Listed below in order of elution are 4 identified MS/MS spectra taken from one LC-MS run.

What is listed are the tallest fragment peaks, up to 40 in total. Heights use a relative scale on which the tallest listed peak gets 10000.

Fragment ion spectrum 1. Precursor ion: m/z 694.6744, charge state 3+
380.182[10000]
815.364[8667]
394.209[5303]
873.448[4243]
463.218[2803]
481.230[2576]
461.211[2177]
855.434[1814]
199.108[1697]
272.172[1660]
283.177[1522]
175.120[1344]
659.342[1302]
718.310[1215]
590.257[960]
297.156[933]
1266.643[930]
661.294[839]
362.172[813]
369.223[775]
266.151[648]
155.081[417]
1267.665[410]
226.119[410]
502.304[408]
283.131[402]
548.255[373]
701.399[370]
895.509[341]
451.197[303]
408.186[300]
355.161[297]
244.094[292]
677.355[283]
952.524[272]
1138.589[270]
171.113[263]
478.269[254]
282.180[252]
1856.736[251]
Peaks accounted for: y1 175.120 | y5 461.211 | y6 590.257 | y7 661.294 | y8 718.310 | y9 815.364 | y9^2 408.186 | y18^2 855.434 | b3 244.094 | b10 873.448 | b13 1138.589 | b14 1266.643 | b6-18 451.197 | b7-18 548.255 | GP internal 155.081 | QP internal 226.119 | PPA internal 266.151 | PAQ internal 297.156 | PGAE internal 355.161 | PPAQ internal 394.209 | PPPPL internal 502.304
Top candidate: GEGAGPPPPLPPAQPGAEGGGDR via the M+1 peak [90%]
Formula: C89H137N27O31
Theoretical neutral mass: 2079.9974 Da
Intensity explained: 55%

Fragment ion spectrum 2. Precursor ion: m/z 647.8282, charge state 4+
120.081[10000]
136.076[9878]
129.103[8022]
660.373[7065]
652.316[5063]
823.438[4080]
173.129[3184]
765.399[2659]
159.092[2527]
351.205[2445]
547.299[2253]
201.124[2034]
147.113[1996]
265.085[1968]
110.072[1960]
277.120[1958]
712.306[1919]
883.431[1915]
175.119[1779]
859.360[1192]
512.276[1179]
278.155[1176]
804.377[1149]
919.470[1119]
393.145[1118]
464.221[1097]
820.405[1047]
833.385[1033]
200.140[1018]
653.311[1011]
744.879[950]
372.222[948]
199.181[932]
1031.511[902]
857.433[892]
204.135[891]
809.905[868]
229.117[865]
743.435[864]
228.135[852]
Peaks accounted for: y1 147.113 | y2 278.155 | y4 464.221 | y7 820.405 | y8 919.470 | y14^2 744.879 | b6 660.373 | b7 823.438 | y1-18 129.103 | AGV internal 228.135 | FE internal 277.120 | immonium F 120.081 | immonium Y 136.076
Top candidate: KDGVFLYFEDNAGVIVNNKGEMK via the M+1 peak [85%]
Formula: C116H179N29O36S
Theoretical neutral mass: 2586.2788 Da
Intensity explained: 52%
Organism: Homo sapiens

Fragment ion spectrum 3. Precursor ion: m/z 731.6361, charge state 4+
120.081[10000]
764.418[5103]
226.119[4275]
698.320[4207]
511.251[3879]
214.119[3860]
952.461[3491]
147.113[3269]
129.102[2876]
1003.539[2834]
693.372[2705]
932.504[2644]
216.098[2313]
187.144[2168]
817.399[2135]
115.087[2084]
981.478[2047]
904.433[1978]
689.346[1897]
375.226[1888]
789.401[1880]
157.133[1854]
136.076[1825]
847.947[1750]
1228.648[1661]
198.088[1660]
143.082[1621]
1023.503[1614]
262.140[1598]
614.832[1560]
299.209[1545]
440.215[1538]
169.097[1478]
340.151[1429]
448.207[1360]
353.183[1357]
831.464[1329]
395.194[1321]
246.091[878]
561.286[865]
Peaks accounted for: y1 147.113 | y2 262.140 | y3 375.226 | y7 831.464 | y8 932.504 | y9 1003.539 | y11 1228.648 | y11^2 614.832 | b15^2 847.947 | y1-18 129.102 | y18-17^2 1023.503 | a3 299.209 | immonium F 120.081
Top candidate: KPTGLLHLLDEESNFPQATNQTLLDK via the M+1 peak [90%]
Formula: C129H208N34O43
Theoretical neutral mass: 2921.5135 Da
Intensity explained: 36%
Organism: Homo sapiens

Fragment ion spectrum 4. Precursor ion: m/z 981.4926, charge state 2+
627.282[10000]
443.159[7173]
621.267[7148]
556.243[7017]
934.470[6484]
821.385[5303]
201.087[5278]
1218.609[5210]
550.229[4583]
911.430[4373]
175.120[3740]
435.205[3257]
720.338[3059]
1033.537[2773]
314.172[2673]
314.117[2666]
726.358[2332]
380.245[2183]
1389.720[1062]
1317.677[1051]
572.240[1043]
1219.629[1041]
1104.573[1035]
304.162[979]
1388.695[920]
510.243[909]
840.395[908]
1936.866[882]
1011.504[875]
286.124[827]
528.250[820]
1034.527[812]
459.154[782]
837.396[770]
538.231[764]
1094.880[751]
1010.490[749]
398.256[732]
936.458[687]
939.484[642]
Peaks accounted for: y1 175.120 | y2 304.162 | y3 435.205 | y4 550.229 | y5 621.267 | y6 720.338 | y7 821.385 | y8 934.470 | y9 1033.537 | y10 1104.573 | y11 1218.609 | y12 1317.677 | b3-18 314.117 | b4-18 443.159 | b5-18 556.243 | b6-18 627.282 | b7-18 726.358 | b8-18 840.395 | b9-18 911.430 | b10-18 1010.490 | AE internal 201.087 | AEI internal 314.172
Top candidate: Q[Deamidated]MAEIAVNAVLTVADMER [85%]; alternatively QMAEIAVNAVLTVADMER via the M+1 peak [15%]
A deamidated peptide is hard to tell from a heavier isotope of the unmodified one.
Formula: C82H140N22O29S2
Theoretical neutral mass: 1960.9598 Da
Intensity explained: 84%
Organism: Homo sapiens

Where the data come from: The specimen is from Homo sapiens. Protease used: trypsin. MS2 fragmentation method: HCD.